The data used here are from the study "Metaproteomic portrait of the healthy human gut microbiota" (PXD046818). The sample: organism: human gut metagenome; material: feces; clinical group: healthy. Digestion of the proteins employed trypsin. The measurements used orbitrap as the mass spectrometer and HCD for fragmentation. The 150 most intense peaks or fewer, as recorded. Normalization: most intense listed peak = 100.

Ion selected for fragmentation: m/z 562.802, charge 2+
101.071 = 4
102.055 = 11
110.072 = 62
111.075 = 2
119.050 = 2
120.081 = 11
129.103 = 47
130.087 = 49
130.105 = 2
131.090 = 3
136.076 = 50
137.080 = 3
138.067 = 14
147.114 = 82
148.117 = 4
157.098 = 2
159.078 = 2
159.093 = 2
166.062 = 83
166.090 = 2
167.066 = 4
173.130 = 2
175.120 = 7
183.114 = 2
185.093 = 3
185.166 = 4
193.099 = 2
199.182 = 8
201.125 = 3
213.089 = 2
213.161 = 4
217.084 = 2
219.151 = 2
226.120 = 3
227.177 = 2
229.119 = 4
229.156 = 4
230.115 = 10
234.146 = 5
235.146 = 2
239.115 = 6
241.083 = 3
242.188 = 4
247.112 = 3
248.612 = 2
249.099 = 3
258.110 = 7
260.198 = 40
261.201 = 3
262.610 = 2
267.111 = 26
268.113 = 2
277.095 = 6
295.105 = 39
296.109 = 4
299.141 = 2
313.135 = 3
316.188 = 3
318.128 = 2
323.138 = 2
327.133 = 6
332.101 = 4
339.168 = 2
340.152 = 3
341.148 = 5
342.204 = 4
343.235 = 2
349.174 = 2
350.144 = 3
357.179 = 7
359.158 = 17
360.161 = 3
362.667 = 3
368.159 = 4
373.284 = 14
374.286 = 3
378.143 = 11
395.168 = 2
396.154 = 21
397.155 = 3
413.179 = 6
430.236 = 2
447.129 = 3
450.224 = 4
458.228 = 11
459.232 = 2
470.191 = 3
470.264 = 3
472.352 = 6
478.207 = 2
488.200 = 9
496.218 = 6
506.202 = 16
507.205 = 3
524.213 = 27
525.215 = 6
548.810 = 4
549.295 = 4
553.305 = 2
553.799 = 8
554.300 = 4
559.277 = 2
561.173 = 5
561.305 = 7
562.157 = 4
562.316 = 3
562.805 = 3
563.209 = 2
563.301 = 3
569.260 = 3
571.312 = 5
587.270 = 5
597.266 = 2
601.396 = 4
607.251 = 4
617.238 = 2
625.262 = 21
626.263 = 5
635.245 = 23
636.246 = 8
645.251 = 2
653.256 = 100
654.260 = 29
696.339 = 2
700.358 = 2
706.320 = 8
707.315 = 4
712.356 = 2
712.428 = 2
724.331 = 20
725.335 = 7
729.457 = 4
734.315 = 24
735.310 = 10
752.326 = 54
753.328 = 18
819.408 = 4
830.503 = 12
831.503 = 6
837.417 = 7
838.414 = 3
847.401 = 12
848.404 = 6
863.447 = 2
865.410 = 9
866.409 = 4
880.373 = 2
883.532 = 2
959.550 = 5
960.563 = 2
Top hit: [+27.9949]-HETQEVLIK
Confidence: strong
Lower-ranked matches: -
Formula: C49H81N13O17
Bond coverage: 8 of 8
Measured neutral mass: 1123.589 Da
Order taken from the database: none
Marked peaks: 653.256 (b5) | 166.062 (b1) | 147.114 (y1) | 110.072 (Imm-H) | 752.326 (b6) | 130.087 (y1-17) | 129.103 (y1-18) | 260.198 (y2) | 295.105 (b2) | 654.260 (b5 isotope) | 524.213 (b4) | 267.111 (a2) | 734.315 (b6-18) | 635.245 (b5-18) | 625.262 (a5) | 396.154 (b3) | 724.331 (a6) | 753.328 (b6 isotope) | 359.158 (internal ETQ) | 506.202 (b4-18) | 373.284 (y3) | 138.067 (a1) | 830.503 (y7) | 847.401 (b7-18) | 102.055 (Imm-E) | 378.143 (b3-18) | 458.228 (internal TQEV) | 230.115 (internal TQ) | 865.410 (b7) | 488.200 (internal ETQE) | 199.182 (internal LI-28) | 636.246 (b5-18 isotope) | 553.799 (parent-18(2+)) | 357.179 (internal QEV) | 837.417 (a7) | 258.110 (internal QE) | 725.335 (a6 isotope) | 277.095 (b2-18) | 327.133 (b5(2+)) | 848.404 (b7-18 isotope) | 525.215 (b4 isotope) | 496.218 (a4) | 472.352 (y4) | 831.503 (y7 isotope) | 959.550 (y8) | 341.148 (internal ETQ-18) | 626.263 (a5 isotope) | 229.119 (internal EV) | 554.300 (parent-18(2+) isotope) | 242.188 (y2-18) | 866.409 (b7 isotope) | 101.071 (Imm-Q) | 296.109 (b2 isotope) | 729.457 (y6) | 342.204 (internal EVL) | 368.159 (a3) | 148.117 (y1 isotope) | 601.396 (y5) | 213.161 (internal VL) | 167.066 (b1 isotope) | 185.166 (internal VL-28) | 261.201 (y2 isotope) | 507.205 (b4-18 isotope) | 201.125 (internal EV-28) | 562.805 (parent(2+)) | 360.161 (internal ETQ isotope) | 131.090 (y1-17 isotope) | 838.414 (a7 isotope) | 470.264 (internal QEVL) | 397.155 (b3 isotope) | 374.286 (y3 isotope) | 130.105 (y1-18 isotope) | 262.610 (b4(2+)) | 268.113 (a2 isotope) | 227.177 (internal LI) | 459.232 (internal TQEV isotope) | 111.075 (Imm-H isotope) | 318.128 (b5-18(2+)) | 712.428 (y6-17) | 339.168 (internal QEV-18)